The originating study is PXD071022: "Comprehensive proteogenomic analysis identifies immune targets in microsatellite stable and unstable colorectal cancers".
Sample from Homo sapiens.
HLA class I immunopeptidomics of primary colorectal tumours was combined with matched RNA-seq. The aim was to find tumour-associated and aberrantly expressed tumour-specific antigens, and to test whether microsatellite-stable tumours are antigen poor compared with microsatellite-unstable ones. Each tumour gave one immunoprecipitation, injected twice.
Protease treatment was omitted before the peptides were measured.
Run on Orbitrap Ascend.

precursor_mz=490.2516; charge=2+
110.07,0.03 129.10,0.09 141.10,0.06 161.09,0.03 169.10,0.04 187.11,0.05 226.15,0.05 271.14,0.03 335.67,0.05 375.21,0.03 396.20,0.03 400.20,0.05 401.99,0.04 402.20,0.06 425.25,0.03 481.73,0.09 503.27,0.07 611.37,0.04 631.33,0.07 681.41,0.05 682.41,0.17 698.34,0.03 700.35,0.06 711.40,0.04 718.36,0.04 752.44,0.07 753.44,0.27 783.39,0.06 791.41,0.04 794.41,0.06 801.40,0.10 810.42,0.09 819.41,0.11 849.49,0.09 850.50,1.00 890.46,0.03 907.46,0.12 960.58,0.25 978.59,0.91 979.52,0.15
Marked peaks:
y2	161.09
b3	375.21
b4	503.27
b5	631.33
b6-H2O	700.35
b6	718.36
b7-H2O	801.40
b7	819.41
b8	890.46
What it could be: {"RAFQQSTAA": "90%"}
PTMs: none; Monoisotopic mass: 978.4883 Da; Precursor error: +0.4 ppm; Bond coverage: 6 of 8; From protein: Tectonic-3 (TCTN3, Q6NUS6); Protein positions: 365-373; Order not fixed by the main ion series: R1-F3